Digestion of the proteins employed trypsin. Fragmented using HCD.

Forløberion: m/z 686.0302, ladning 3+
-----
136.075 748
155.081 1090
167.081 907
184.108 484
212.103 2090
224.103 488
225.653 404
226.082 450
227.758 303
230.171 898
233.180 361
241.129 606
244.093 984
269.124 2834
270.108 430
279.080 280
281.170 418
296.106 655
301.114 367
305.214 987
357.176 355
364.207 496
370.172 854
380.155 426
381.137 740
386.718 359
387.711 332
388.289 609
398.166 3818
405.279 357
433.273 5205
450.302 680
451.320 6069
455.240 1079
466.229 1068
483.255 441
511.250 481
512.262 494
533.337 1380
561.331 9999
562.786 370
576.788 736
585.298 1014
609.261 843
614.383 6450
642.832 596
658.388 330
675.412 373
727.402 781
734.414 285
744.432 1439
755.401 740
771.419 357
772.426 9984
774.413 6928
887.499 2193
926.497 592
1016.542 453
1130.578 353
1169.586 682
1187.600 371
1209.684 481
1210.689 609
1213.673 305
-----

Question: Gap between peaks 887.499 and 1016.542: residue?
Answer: A gap of 129.043 fits glutamate (E), residue mass 129.043.

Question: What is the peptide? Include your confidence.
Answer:
1. (tmtpro)-QQPNPGNELC(cam)YK(tmtpro) [99%]

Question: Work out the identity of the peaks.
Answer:
136.075: imm(Y)
155.081: PG internal
184.108: PN-CO internal
212.103: PN internal
226.082: NE-H2O internal
244.093: NE internal
269.124: NPG internal
301.114: GNE internal
305.214: intact tag
357.176: NEL internal
387.711: y3^2
398.166: PGNE internal
405.279: a1
433.273: b1
451.320: y1
511.250: PGNEL internal
533.337: a2
561.331: b2
585.298: y7-H2O^2
609.261: PNPGNE internal
614.383: y2
642.832: y8^2
658.388: b3
744.432: a4
755.401: b4-NH3
772.426: b4
774.413: y3
887.499: y4
926.497: b6
1016.542: y5
1130.578: y6
1169.586: b8
1187.600: y7

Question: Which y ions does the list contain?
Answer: y1, y2, y3, y4, y5, y6, y7 and y8.

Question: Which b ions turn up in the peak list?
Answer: b1, b2, b3, b4, b6 and b8.

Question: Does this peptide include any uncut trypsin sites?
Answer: Zero.